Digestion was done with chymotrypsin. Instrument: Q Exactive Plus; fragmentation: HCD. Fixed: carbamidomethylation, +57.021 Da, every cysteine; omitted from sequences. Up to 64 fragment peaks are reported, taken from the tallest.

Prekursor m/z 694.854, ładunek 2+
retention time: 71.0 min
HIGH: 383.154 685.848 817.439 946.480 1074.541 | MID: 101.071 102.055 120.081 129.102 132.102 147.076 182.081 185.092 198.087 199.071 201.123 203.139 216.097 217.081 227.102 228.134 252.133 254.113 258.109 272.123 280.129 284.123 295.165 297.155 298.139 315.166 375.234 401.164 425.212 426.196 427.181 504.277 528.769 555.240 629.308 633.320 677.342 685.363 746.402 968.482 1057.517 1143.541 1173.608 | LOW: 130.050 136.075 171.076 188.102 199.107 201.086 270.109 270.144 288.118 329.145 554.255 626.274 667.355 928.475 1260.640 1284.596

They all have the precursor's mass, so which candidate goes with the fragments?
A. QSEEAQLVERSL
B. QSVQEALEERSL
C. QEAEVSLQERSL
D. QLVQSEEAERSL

QSVQEALEERSL, option B. b and y ions matched to peaks: 7 for A, 13 for B, 7 for C and 6 for D.

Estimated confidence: 99%
Fragment assignments:
a1	101.07
E immonium	102.06
y1	132.10
a2	188.10
b2-H2O	198.09
b2-NH3	199.07
int(EA)	201.09
y2-H2O	201.12
b2	216.10
int(VQ)	228.13
int(QE)	258.11
b3-H2O	297.16
b3-NH3	298.14
b3	315.17
int(QEA)	329.15
y3	375.23
b4-H2O	425.21
b4-NH3	426.20
y4	504.28
y9-H2O++	528.77
b5-H2O	554.26
b5-NH3	555.24
b6-NH3	626.27
b11++	629.31
y5	633.32
precursor-H2O++	685.85
y6	746.40
y7	817.44
y8-H2O	928.48
y8	946.48
y9-NH3	1057.52
y9	1074.54
y10	1173.61
y11	1260.64